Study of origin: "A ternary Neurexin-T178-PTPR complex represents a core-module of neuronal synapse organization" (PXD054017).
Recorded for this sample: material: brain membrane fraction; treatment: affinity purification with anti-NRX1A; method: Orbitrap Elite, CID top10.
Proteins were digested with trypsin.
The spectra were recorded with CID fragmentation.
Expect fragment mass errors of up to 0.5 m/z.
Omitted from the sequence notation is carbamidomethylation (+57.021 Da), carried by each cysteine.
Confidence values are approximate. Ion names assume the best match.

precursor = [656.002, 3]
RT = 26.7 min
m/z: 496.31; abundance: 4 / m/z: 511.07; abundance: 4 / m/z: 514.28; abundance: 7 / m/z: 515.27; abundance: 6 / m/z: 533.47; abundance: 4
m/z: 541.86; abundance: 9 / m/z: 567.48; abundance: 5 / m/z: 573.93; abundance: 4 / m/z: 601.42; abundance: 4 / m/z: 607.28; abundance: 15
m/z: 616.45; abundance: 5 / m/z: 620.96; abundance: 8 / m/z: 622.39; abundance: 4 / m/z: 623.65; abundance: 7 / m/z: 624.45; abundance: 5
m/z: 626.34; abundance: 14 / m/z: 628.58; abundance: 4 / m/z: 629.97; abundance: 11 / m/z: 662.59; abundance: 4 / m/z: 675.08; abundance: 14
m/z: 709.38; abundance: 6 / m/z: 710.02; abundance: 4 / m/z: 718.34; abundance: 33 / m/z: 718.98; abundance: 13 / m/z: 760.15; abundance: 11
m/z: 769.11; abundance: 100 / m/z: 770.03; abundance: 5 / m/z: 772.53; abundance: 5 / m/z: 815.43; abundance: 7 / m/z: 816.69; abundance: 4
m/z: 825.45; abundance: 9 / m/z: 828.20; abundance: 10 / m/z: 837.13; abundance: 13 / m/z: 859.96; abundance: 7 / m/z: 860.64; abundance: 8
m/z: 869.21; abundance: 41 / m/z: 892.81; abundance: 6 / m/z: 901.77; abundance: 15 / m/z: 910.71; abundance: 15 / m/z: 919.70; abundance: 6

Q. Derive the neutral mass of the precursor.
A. First m/z − 1.00728, then × 3: 1964.984 Da.

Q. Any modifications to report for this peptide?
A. Nope.

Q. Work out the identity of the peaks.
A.
y9 2+	567.48
y11 2+ +SQ	675.08
y12 2+ +S	718.34
y13 2+ +T	769.11
y14 2+ +L	825.45
y15 2+ +S	869.21
b5-NH3	514.28
b15-H2O 2+	837.13
b16 2+ or y16-H2O 2+	910.71

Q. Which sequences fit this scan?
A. QTSLTSSQLTEEKKEEK
Estimated confidence: 99%
Runners-up: none

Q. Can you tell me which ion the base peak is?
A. Assignment for m/z 769.11: y13 2+, i.e. the last 13 residues (TSSQLTEEKKEEK), charge 2+.